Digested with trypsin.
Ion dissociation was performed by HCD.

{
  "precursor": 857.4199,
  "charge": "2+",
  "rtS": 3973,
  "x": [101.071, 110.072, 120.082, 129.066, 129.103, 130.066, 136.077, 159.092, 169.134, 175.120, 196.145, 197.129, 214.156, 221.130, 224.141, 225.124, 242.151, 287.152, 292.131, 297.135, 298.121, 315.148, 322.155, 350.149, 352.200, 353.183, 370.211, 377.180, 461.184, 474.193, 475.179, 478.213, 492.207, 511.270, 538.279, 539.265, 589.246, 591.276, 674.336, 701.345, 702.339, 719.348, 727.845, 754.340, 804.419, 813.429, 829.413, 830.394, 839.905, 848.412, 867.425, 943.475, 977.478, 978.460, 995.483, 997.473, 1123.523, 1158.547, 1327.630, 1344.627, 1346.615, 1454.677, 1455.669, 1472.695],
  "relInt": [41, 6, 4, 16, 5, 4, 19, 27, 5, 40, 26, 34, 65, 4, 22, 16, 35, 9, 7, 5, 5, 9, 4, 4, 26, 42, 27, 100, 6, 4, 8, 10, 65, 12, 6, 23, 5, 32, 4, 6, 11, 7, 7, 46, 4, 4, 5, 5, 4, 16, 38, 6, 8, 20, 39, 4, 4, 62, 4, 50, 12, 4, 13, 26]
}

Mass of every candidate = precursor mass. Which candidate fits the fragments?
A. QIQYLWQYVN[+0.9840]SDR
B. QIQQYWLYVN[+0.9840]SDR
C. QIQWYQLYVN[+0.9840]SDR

C fits best. A count of matched b and y ions gives 9 for A, 10 for B and 13 for C.

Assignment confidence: secure
Ions assigned: 101.07: a1+, 136.08: Y immonium, 159.09: W immonium, 175.12: y1+, 214.16: a2+, 224.14: b2-H2O+, 225.12: b2-NH3+, 242.15: b2+, 287.15: int QW-CO, 292.13: int YQ, 315.15: int QW, 322.16: int WY-CO, 350.15: int WY, 352.20: b3-H2O+, 353.18: b3-NH3+, 370.21: b3+, 377.18: y3+, 474.19: y4-H2O+, 475.18: y4-NH3+, 478.21: int QWY, 492.21: y4+, 538.28: b4-H2O+, 539.27: b4-NH3+, 591.28: y5+, 701.35: b5-H2O+, 719.35: b5+, 727.85: y11-H2O++, 754.34: y6+, 830.39: b6-NH3+, 848.41: prec-H2O++, 867.43: y7+, 943.48: b7-NH3+, 977.48: y8-H2O+, 978.46: y8-NH3+, 995.48: y8+, 1158.55: y9+, 1344.63: y10+, 1454.68: y11-H2O+, 1455.67: y11-NH3+, 1472.70: y11+